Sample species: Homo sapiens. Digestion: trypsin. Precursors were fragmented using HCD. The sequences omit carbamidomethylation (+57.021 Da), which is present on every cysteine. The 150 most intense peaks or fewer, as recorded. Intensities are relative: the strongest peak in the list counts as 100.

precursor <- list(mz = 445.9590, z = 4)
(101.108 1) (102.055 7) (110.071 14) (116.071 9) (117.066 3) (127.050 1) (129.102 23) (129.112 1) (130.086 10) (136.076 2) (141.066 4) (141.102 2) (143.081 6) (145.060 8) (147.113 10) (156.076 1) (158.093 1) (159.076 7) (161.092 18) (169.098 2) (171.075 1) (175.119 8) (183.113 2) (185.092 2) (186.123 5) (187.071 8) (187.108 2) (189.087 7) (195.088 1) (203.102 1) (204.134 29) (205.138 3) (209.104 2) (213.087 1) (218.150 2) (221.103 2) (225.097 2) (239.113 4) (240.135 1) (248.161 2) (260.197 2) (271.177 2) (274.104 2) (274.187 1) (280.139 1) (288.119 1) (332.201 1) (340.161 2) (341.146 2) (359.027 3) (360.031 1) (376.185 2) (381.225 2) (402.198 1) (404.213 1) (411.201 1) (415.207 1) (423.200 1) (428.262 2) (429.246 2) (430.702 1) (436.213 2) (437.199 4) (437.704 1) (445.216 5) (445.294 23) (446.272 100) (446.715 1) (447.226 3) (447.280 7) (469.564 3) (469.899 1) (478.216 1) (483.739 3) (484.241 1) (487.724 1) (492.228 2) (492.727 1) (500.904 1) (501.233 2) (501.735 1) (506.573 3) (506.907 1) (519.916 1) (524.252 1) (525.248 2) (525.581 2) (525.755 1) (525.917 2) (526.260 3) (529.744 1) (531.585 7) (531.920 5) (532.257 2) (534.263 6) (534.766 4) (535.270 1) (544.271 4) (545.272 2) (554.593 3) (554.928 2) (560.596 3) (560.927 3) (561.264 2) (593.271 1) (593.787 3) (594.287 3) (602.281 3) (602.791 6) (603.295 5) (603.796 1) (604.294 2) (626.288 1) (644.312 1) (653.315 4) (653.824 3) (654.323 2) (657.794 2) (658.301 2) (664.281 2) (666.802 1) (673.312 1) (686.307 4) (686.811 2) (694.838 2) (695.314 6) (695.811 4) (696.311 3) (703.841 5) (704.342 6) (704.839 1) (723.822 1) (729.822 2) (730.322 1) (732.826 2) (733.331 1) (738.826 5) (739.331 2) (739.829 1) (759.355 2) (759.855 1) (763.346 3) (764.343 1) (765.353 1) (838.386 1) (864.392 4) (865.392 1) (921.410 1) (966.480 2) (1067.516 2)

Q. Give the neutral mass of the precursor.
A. 1779.807 Da, obtained as 4 × (m/z − 1.00728).

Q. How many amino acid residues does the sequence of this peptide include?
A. Number of residues: 17.

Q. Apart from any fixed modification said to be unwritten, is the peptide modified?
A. Modifications to report: none.

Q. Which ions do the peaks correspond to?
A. 147.113: y1 +K; 204.134: y2 +G; 376.185: y4 +GD; 544.271: y6 +PA; 673.312: y7 +E; 415.207: y8^2+ +R; 966.480: y9 +H; 483.739: y9^2+; 1067.516: y10 +T; 534.263: y10^2+; 602.791: y11^2+ +H; 402.198: y11^3+; 653.315: y12^2+ +T; 703.841: y13^2+ +T; 469.564: y13^3+; 531.585: y15^3+ +GE; 560.596: y16^3+ +S; 189.087: b2 +TS; 129.102: y1-H2O; 130.086: y1-NH3; 186.123: y2-H2O; 187.108: y2-NH3; 526.260: y6-H2O; 593.787: y11-H2O^2+; 644.312: y12-H2O^2+; 694.838: y13-H2O^2+; 759.355: y14-H2O^2+; 171.075: b2-H2O; 161.092: a2; 117.066: internal-SG-CO; 127.050: internal-SG-H2O; 141.102: internal-PA-CO; 145.060: internal-SG; 159.076: internal-GE-CO; 169.098: internal-PA; 185.092: internal-TT-H2O; 187.071: internal-GE; 203.102: internal-TT; 221.103: internal-TH-H2O; 239.113: internal-TH; 274.104: internal-SGE; 288.119: internal-GET; 340.161: internal-TTH; 341.146: internal-PAGD; 524.252: internal-THRE; 101.108: imm(K); 102.055: imm(E); 110.071: imm(H); 129.112: imm(R); 205.138: y2 isotope; 469.899: y13^3+ isotope; 484.241: y9^2+ isotope; 531.920: y15^3+ isotope; 532.257: y15^3+ 2nd isotope; 534.766: y10^2+ isotope; 535.270: y10^2+ 2nd isotope; 545.272: y6 isotope; 560.927: y16^3+ isotope; 561.264: y16^3+ 2nd isotope; 594.287: y11-H2O^2+ isotope; 603.295: y11^2+ isotope; 603.796: y11^2+ 2nd isotope; 704.342: y13^2+ isotope; 704.839: y13^2+ 2nd isotope; 759.855: y14-H2O^2+ isotope

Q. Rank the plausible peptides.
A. TSGETTHTHREPAGDGK
P(correct): 99%

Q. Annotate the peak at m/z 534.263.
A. m/z 534.263 corresponds to y10^2+, i.e. the last 10 residues (THREPAGDGK), charge 2+.

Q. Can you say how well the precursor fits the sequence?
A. Calculated m/z: 445.9607; error: -3.8 ppm.

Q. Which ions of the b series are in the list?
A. b2.